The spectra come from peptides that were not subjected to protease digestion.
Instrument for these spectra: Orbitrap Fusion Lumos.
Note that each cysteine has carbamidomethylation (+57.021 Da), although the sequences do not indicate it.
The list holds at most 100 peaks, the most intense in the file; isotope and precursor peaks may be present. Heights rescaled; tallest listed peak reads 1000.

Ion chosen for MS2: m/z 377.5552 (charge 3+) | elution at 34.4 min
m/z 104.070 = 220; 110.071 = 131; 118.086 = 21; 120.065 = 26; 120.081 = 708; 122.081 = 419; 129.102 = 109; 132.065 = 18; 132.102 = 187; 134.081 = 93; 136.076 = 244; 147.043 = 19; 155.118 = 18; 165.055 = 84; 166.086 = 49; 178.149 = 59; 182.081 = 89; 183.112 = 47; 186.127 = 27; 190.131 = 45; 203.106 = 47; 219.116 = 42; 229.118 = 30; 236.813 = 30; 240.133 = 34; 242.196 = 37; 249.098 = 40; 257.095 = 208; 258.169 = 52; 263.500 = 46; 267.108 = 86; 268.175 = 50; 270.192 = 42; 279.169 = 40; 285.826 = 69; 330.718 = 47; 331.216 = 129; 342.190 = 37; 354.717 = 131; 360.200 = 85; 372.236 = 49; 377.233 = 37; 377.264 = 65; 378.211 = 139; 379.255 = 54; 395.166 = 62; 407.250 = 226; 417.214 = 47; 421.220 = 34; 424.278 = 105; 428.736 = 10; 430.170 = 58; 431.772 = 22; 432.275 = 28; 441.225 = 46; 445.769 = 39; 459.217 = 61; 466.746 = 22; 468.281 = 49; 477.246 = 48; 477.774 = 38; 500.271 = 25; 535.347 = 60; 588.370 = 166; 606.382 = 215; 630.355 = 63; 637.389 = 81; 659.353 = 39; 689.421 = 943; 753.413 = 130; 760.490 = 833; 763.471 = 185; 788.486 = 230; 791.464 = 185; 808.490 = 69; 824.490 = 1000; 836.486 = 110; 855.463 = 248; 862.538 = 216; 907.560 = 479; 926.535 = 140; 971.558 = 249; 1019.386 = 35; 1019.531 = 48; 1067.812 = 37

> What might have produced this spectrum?
RLHKAM[+15.9949]VFL - near certain, 99%

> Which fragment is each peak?
110.071,H immonium
120.081,F immonium
132.102,y1
242.196,a2
268.175,b4^2
270.192,b2
279.169,y2
379.255,a3
407.250,b3
535.347,b4
588.370,b5-H2O
606.382,b5
689.421,b6-CH4SO
753.413,b6
788.486,b7-CH4SO

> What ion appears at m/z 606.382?
m/z 606.382 corresponds to b5, i.e. the first 5 residues (RLHKA), charge 1+.